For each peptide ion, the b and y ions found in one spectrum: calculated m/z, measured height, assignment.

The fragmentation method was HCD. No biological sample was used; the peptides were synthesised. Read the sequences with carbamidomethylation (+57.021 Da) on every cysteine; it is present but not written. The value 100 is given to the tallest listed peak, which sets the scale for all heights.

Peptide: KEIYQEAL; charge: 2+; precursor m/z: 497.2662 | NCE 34
132.102 : 100 [y_1]
203.139 : 41 [y_2]
258.145 : 10 [b_2]
267.650 : 1 [b_4^2]
331.679 : 14 [b_5^2]
332.182 : 9 [y_3]
371.229 : 31 [b_3]
396.200 : 5 [b_6^2]
431.719 : 1 [b_7^2]
460.240 : 1 [y_4]
534.292 : 25 [b_4]
623.304 : 1 [y_5]
662.351 : 21 [b_5]
791.393 : 32 [b_6]
862.430 : 11 [b_7]

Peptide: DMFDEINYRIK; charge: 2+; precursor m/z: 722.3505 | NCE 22
147.113 : 18 [y_1]
247.075 : 49 [b_2]
260.197 : 14 [y_2]
394.143 : 15 [b_3]
416.298 : 14 [y_3]
468.269 : 22 [y_7^2]
509.170 : 28 [b_4]
525.783 : 17 [y_8^2]
579.361 : 16 [y_4]
592.756 : 9 [b_9^2]
599.317 : 96 [y_9^2]
638.213 : 30 [b_5]
664.837 : 100 [y_10^2]
693.404 : 54 [y_5]
751.297 : 15 [b_6]
806.488 : 35 [y_6]
865.340 : 4 [b_7]
935.531 : 39 [y_7]
1028.403 : 3 [b_8]
1050.558 : 35 [y_8]
1184.504 : 13 [b_9]
1197.626 : 20 [y_9]
1297.588 : 17 [b_10]

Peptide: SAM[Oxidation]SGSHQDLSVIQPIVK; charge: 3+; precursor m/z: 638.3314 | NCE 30
147.113 : 17 [y_1]
159.076 : 47 [b_2]
246.181 : 22 [y_2]
306.112 : 15 [b_3]
349.234 : 10 [y_6^2]
359.265 : 2 [y_3]
393.144 : 4 [b_4]
401.661 : 2 [b_8^2]
442.284 : 2 [y_8^2]
450.165 : 6 [b_5]
456.318 : 100 [y_4]
459.175 : 22 [b_9^2]
515.717 : 10 [b_10^2]
559.233 : 7 [b_11^2]
584.377 : 29 [y_5]
608.767 : 2 [b_12^2]
674.256 : 2 [b_7]
688.898 : 10 [y_12^2]
697.461 : 78 [y_6]
732.414 : 4 [y_13^2]
760.925 : 14 [y_14^2]
796.529 : 34 [y_7]
804.441 : 62 [y_15^2]
877.959 : 48 [y_16^2]
883.561 : 57 [y_8]
917.342 : 20 [b_9]
996.645 : 8 [y_9]
1030.426 : 10 [b_10]
1111.672 : 10 [y_10]
1117.458 : 9 [b_11]
1216.526 : 5 [b_12]
1239.731 : 4 [y_11]

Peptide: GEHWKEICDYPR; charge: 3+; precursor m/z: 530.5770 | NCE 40
136.589 : 1 [y_2^2]
175.119 : 39 [y_1]
187.071 : 8 [b_2]
218.121 : 1 [y_3^2]
272.172 : 44 [y_2]
319.656 : 2 [b_5^2]
324.130 : 52 [b_3]
355.650 : 6 [y_5^2]
384.177 : 8 [b_6^2]
435.235 : 100 [y_3]
440.719 : 3 [b_7^2]
510.210 : 12 [b_4]
540.761 : 8 [y_8^2]
550.262 : 42 [y_4]
578.248 : 2 [b_9^2]
633.800 : 2 [y_9^2]
638.305 : 5 [b_5]
702.330 : 3 [y_10^2]
710.293 : 63 [y_5]
767.347 : 7 [b_6]
823.377 : 20 [y_6]
880.431 : 2 [b_7]
952.419 : 21 [y_7]
1080.514 : 8 [y_8]
1266.594 : 3 [y_9]